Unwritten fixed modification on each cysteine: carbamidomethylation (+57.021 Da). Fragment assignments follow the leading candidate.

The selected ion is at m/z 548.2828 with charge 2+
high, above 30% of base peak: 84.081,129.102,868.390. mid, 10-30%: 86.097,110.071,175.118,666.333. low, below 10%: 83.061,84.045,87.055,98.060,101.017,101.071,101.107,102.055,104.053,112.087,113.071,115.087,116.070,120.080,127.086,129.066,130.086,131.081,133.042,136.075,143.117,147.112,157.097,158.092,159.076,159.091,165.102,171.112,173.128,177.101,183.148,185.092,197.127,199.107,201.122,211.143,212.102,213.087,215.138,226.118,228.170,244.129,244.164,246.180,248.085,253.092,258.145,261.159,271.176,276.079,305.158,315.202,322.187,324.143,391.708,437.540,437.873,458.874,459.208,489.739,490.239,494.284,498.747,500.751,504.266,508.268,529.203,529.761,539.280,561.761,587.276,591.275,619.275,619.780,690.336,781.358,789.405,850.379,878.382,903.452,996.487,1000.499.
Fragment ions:
  175.12 y1 +R
  322.19 y2 +F
  508.27 y3 +W
  305.16 y4^2+ +T
  666.33 y5 +G
  781.36 y6 +D
  868.39 y7 +S
  996.49 y8 +K
  498.75 y8^2+
  228.17 b2 +VK
  315.20 b3 +S
  244.13 b5^2+ +DG
  158.09 y1-17
  850.38 y7-18
  489.74 y8-18^2+
  211.14 b2-17
  539.28 precursor-18^2+
  84.08 immonium K-17
  101.11 immonium K
  112.09 immonium R-17
  120.08 immonium F
  159.09 immonium W
First choice: VKSDGTWFR (prob. 99%)
Molecular formula: C50H74N14O14
Calculated monoisotopic mass: 1094.5509 Da
Matched intensity: 38%

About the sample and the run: The protease used was trypsin.